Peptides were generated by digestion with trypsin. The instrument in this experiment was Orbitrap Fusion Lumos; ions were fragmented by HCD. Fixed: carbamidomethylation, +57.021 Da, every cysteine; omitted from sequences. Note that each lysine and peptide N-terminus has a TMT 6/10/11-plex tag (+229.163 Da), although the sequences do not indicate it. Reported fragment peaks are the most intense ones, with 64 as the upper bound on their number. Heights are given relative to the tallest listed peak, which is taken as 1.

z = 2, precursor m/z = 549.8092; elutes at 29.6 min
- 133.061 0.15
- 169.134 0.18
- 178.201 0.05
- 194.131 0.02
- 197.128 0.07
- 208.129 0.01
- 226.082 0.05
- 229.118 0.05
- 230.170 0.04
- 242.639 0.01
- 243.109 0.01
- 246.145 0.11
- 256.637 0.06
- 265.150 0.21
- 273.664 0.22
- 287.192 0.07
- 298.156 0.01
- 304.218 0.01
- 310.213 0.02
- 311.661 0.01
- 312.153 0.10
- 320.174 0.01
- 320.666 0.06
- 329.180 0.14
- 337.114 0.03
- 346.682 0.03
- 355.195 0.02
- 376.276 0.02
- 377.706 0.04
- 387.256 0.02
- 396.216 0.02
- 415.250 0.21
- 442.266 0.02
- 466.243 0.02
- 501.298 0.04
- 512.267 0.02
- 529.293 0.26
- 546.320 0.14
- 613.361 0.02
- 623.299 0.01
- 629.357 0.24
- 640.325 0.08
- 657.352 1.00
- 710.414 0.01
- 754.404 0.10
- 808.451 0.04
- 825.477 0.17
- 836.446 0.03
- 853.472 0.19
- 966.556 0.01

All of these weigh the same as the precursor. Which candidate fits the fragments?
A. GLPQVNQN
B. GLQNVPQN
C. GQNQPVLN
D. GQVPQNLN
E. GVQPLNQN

Option C: GQNQPVLN. How many b and y ions match? 3 for A, 3 for B, 10 for C, 6 for D and 3 for E.

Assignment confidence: very high, 99%
Annotation: 133.061 (y1), 169.134 (PV-CO internal), 197.128 (PV internal), 229.118 (y2-NH3), 230.170 (intact tag), 243.109 (QN internal), 246.145 (y2), 287.192 (b1), 310.213 (PVL internal), 387.256 (a2), 415.250 (b2), 442.266 (y4), 501.298 (a3), 512.267 (b3-NH3), 529.293 (b3), 629.357 (a4), 640.325 (b4-NH3), 657.352 (b4), 754.404 (b5), 825.477 (a6), 836.446 (b6-NH3), 853.472 (b6), 966.556 (b7)